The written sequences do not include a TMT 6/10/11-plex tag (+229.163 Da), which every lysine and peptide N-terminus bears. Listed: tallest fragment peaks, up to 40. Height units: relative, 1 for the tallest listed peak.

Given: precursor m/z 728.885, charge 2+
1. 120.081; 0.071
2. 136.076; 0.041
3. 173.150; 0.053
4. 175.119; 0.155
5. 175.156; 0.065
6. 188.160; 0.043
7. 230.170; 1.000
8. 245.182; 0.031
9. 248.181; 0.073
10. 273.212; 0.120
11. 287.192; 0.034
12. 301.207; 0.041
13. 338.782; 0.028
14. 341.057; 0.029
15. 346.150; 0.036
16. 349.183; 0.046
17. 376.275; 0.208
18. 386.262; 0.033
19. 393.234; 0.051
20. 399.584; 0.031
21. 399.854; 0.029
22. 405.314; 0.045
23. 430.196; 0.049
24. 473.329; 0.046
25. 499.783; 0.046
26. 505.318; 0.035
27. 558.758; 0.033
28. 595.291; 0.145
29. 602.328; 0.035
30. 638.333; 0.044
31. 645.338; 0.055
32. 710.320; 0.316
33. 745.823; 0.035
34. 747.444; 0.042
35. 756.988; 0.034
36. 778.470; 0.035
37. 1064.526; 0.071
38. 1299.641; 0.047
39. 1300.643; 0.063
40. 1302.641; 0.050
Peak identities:
376.275 y1 +K
505.318 y2 +E
747.444 y4 +IE
1064.526 y7 +SDD
393.234 b1 +Y
595.291 b3 +SD
710.320 b4 +D
136.076 immonium Y
230.170 whole tag
Peptide candidates: {"YSDDIEEK": "almost certain"}
Theoretical neutral mass: 1455.7499 Da | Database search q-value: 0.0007 | Taxon: Arabidopsis thaliana

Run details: Biological source: Arabidopsis thaliana. Sample conditions: material: leaf thylakoid membrane; extract: phosphopeptides (Fe3+-NTA IMAC enrichment); fraction: 03. The protease here was trypsin. The mass spectrometer used for acquisition was Q Exactive.